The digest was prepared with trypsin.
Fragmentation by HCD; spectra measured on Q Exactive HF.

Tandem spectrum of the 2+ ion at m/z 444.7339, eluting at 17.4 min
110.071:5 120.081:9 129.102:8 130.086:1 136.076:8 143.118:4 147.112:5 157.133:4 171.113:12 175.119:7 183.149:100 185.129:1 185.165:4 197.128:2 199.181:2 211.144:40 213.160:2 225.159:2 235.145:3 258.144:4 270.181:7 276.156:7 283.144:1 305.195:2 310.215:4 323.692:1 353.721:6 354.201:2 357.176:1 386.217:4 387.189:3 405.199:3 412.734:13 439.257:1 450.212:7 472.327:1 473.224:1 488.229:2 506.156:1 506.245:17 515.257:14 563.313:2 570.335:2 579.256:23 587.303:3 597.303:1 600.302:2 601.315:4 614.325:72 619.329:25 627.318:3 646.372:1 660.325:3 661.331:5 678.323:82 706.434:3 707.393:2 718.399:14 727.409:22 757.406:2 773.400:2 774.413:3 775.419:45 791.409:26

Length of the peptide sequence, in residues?
It contains 7 residues.

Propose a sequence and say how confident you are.
PIVEQM[+15.9949]R
Estimated confidence: very strong, 98%
Lower-ranked matches: none close

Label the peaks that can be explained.
175.119 y(1); 450.212 y(3); 579.256 y(4); 678.323 y(5); 791.409 y(6); 211.144 b(2); 310.215 b(3); 439.257 b(4); 386.217 y(3)-CH4SO; 515.257 y(4)-CH4SO; 614.325 y(5)-CH4SO; 727.409 y(6)-CH4SO; 773.400 y(6)-H2O; 183.149 a(2); 412.734 precursor-CH4SO^2; 185.165 internal IV-CO; 213.160 internal IV; 357.176 internal VEQ